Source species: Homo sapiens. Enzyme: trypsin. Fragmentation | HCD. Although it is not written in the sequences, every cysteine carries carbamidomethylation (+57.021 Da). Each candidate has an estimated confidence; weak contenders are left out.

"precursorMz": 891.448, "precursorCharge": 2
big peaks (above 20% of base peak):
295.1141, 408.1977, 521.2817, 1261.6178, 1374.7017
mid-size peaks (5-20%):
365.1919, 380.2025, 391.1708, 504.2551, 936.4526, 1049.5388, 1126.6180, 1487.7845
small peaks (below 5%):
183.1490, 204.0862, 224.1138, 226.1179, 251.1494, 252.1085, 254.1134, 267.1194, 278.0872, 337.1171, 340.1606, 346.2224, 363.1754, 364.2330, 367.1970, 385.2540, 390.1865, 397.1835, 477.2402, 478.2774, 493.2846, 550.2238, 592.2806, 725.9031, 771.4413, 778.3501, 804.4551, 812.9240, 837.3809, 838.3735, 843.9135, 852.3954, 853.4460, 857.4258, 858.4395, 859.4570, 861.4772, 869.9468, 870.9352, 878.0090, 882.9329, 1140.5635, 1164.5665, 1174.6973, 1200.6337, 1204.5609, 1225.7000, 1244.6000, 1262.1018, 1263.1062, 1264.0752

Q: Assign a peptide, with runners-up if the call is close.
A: [Carbamyl]-NHLLPDIVTCVQSSR [almost certain, 99%]

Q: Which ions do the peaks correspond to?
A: 1261.6178: y11 | 408.1977: b3 | 295.1141: b2 | 521.2817: b4 | 1374.7017: y12 | 391.1708: b3-NH3 | 1487.7845: y13 | 504.2551: b4-NH3 | 1049.5388: y9 | 380.2025: a3 | 936.4526: y8 | 882.9329: prec-NH3++ | 812.9240: y14++ | 278.0872: b2-NH3 | 837.3809: y7 | 1164.5665: y10 | 251.1494: int HL | 364.2330: int HLL | 267.1194: a2 | 493.2846: a4 | 1244.6000: y11-NH3 | 390.1865: b3-H2O | 477.2402: y4

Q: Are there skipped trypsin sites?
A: It has none.

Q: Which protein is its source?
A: Cancer-related nucleoside-triphosphatase (NTPCR, Q9BSD7), residues 175 to 189.

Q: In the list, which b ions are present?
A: b2, b3 and b4.

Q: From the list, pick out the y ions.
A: y4, y7, y8, y9, y10, y11, y12, y13 and y14.